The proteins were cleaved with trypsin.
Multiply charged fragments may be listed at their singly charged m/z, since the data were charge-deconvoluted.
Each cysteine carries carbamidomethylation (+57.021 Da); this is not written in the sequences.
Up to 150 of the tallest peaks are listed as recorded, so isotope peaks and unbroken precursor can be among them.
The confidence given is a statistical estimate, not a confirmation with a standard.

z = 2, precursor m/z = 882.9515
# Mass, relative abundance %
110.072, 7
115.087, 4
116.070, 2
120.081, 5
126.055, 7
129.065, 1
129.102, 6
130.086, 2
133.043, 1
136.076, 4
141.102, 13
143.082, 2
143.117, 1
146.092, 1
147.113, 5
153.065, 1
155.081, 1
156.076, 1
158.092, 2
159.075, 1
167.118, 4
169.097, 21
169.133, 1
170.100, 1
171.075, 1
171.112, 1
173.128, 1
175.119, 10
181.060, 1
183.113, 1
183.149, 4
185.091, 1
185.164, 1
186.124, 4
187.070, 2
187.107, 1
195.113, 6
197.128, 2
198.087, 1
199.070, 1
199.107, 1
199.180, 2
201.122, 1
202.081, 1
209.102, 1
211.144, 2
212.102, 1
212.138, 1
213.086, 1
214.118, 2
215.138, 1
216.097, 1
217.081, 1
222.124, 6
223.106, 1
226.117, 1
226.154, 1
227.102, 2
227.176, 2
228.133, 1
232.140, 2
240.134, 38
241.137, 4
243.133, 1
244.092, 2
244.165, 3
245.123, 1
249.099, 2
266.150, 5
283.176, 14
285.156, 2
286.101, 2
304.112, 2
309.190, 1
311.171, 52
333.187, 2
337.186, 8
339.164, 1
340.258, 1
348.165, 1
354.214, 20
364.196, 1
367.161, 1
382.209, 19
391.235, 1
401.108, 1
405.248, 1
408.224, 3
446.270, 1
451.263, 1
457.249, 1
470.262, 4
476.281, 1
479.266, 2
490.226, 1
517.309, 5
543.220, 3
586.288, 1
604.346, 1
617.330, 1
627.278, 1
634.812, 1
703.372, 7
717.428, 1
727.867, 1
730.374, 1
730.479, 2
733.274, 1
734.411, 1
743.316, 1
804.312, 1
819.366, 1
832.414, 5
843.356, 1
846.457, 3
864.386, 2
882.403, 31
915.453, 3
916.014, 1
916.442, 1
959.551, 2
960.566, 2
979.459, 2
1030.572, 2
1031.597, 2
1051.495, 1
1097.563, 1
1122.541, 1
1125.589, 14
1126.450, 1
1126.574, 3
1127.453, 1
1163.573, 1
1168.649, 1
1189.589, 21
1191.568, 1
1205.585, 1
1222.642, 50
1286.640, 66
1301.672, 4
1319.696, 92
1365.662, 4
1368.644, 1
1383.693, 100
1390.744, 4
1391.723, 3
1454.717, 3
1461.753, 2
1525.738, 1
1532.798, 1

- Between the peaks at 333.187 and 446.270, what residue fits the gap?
  Here the gap is 113.083, a match for leucine or isoleucine (L/I) with its residue mass of 113.084.

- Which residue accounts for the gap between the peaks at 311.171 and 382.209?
  The peaks are 71.038 apart, matching alanine (A) with residue mass 71.037.

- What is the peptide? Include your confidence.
  APAAAPPPLM(+15.99)EGEALASR
Estimated confidence: high
Other possibilities: nothing close

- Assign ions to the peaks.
  115.09,int AA-CO
141.10,a2+
143.08,int AA
158.09,y1-NH3+
159.08,int AS
167.12,int PP-CO
169.10,b2+
170.10,b2+ iso1
175.12,y1+
183.15,int PL-CO
187.07,int EG
195.11,int PP
211.14,int PL
212.14,a3+
214.12,int AAA
222.12,b3-H2O+
240.13,b3+
241.14,b3+ iso1
245.12,y2-NH3+
266.15,int APP
283.18,a4+
311.17,b4+
333.19,y3+
337.19,int AAPP
354.21,a5+
364.20,b5-H2O+
382.21,b5+
405.25,int PPPL
408.22,int PAAAP
446.27,y4+
451.26,a6+
479.27,b6+
490.23,y9++
517.31,y5+
586.29,y11-H2O++
703.37,y7+
727.87,y14++
832.41,y8+
915.45,y9-CH4SO+
979.46,y9+
1125.59,y11-CH4SO+
1189.59,y11+
1222.64,y12-CH4SO+
1286.64,y12+
1319.70,y13-CH4SO+
1383.69,y13+
1532.80,y16-CH4SO+

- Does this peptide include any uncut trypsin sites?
  Missed sites: 0.